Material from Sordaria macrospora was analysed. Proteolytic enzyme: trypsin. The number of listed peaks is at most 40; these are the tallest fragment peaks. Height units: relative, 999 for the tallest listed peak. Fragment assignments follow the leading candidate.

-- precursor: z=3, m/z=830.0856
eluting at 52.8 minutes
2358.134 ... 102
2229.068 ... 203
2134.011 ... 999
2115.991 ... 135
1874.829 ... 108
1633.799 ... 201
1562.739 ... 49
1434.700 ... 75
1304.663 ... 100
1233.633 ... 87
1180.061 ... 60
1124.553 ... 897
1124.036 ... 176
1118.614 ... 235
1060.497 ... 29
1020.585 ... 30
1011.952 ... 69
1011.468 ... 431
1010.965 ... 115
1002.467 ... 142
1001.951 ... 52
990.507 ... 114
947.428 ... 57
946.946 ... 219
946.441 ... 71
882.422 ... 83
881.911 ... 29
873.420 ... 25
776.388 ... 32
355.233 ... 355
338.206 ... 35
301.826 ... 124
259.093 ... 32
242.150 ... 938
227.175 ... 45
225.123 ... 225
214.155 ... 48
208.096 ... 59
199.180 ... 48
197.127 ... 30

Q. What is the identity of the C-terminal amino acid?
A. The residue is lysine (K).

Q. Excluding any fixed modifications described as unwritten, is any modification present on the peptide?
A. No, there is none to report.

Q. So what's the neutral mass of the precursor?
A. Take the m/z, subtract 1.00728, multiply what remains by 3, and you get 2487.235 Da.

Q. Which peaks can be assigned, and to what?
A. 776.388 [y6]; 990.507 [y8 +TL]; 1118.614 [y9 +K]; 1233.633 [y10 +D]; 1304.663 [y11 +A]; 1562.739 [y13 +EE]; 1633.799 [y14 +A]; 881.911 [y15++ +E]; 946.441 [y16++ +E]; 1010.965 [y17++ +E]; 2134.011 [y18 +L]; 1124.036 [y19++ +L]; 242.150 [b2 +LQ]; 355.233 [b3 +L]; 873.420 [y15-NH3++]; 1874.829 [y16-NH3]; 1001.951 [y17-H2O++]; 1002.467 [y17-NH3++]; 2115.991 [y18-H2O]; 2229.068 [y19-H2O]; 2358.134 [y20-NH3]; 225.123 [b2-NH3]; 338.206 [b3-NH3]; 214.155 [a2]; 199.180 [int LL-CO]; 227.175 [int LL]; 259.093 [int EE]

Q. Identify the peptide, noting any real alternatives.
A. LQLLEEEAEEADKTLRETNEK
Estimated confidence: 99%

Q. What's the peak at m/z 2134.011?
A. What appears at m/z 2134.011 is y18, namely the last 18 residues (LEEEAEEADKTLRETNEK), charge 1+.

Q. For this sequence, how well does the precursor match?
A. We calculate m/z 830.0853, so the error is +0.4 ppm.

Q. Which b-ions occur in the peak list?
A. b2 and b3.

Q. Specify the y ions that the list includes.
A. y6, y8, y9, y10, y11, y13, y14, y15, y16, y17, y18 and y19.